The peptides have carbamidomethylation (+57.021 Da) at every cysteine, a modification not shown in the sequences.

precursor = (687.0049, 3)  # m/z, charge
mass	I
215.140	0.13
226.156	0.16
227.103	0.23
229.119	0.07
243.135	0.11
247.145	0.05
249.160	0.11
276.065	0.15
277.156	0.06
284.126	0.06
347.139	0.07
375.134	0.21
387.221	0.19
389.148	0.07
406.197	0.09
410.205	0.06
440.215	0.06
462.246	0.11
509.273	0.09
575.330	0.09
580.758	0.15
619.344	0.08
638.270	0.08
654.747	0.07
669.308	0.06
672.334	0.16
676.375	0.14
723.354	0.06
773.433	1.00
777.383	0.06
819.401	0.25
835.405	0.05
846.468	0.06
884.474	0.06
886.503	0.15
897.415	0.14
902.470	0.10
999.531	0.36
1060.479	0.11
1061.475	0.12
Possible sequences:
#1 LDCPKPN[Deamidated]AYPEPTITWR [95%]
PTMs: deamidation on N7
Intensity explained: 66%
Bond coverage: 10 of 16
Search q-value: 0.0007
Neutral mass: 2057.993 Da
Order not fixed by the main ion series: L1-D2, P4-K5, P6-A8, T15-R17
Explained peaks:
y3	462.246
y4	575.330
y5	676.375
y6	773.433
y6²⁺	387.221
y7	902.470
y8	999.531
y12²⁺	723.354
b2	229.119
b3	389.148
b8	897.415
b9	1060.479
y7-H2O	884.474
internal TI	215.140
internal PK	226.156
internal PE	227.103
internal DC	276.065
internal PN[Deamidated]A	284.126
internal PKPN[Deamidated]A	509.273
internal PKPN[Deamidated]AY	672.334
b9 isotope	1061.475

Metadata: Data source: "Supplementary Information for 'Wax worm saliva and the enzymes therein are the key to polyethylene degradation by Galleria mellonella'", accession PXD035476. Material from Galleria mellonella was analysed. Sample conditions: material: saliva; time: larva; medium: beeswax. Proteins were cut into peptides with trypsin. Spectra were acquired on Q Exactive HF.